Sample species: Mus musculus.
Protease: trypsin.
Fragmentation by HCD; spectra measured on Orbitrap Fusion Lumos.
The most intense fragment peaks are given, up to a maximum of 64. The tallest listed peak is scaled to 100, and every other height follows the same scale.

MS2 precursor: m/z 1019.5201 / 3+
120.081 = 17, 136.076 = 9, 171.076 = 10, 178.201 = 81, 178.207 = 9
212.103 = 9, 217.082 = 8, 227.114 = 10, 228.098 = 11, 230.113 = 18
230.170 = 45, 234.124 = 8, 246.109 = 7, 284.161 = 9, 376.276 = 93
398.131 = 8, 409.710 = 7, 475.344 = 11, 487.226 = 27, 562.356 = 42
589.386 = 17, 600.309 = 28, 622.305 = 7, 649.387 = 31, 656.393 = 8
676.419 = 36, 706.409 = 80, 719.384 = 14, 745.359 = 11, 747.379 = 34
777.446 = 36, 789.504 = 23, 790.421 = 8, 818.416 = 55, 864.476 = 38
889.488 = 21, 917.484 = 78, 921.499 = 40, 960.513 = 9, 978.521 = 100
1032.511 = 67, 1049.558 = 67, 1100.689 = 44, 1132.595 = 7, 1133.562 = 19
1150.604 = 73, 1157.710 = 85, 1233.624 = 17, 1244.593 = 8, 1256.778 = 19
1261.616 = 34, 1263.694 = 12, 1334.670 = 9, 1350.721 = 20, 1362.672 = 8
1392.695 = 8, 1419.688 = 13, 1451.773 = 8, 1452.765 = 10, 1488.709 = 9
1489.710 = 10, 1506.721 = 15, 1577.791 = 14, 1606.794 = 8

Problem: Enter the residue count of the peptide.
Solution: It contains 28 residues.

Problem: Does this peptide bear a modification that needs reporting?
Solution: Yes. Modification entry: a TMT 6/10/11-plex tag on K28.

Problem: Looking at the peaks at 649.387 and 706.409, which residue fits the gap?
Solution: Gap: 57.022 | Match: glycine (G) | Residue mass: 57.021

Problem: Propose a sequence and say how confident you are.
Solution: SRQDLFAVDTQTGSVTSLTAGGSAGSWK[TMT6plex], probability 99%

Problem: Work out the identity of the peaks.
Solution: 120.081 is Imm-F | 212.103 is internal TQ-H2O | 217.082 is internal DT | 227.114 is b2-NH3 | 228.098 is internal TGS-H2O | 230.113 is internal TQ | 230.170 is whole tag | 246.109 is internal TGS | 376.276 is y1 | 409.710 is b7 2+ | 487.226 is b4 | 562.356 is y2 | 600.309 is b5 | 622.305 is b11-H2O 2+ | 649.387 is y3 | 706.409 is y4 | 719.384 is a6 | 747.379 is b6 | 777.446 is y5 | 790.421 is a7 | 818.416 is b7 | 864.476 is y6 | 889.488 is a8 | 917.484 is b8 | 921.499 is y7 | 960.513 is y8-H2O | 978.521 is y8 | 1032.511 is b9 | 1049.558 is y9 | 1132.595 is y10-H2O | 1133.562 is b10 | 1150.604 is y10 | 1233.624 is a11 | 1244.593 is b11-NH3 | 1261.616 is b11 | 1263.694 is y11 | 1334.670 is y25-NH3 2+ | 1350.721 is y12 | 1362.672 is b12 | 1419.688 is b13 | 1451.773 is y13 | 1452.765 is y13 iso1 | 1488.709 is b14-H2O | 1489.710 is b14-H2O iso1 | 1506.721 is b14

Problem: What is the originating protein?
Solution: Acylamino-acid-releasing enzyme (Apeh, Q8R146), residues 384 to 411.

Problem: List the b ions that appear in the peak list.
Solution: b4, b5, b6, b7, b8, b9, b10, b11, b12, b13 and b14.

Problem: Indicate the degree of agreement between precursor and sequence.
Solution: The deviation from the calculated m/z of 1019.5211 is -0.9 ppm.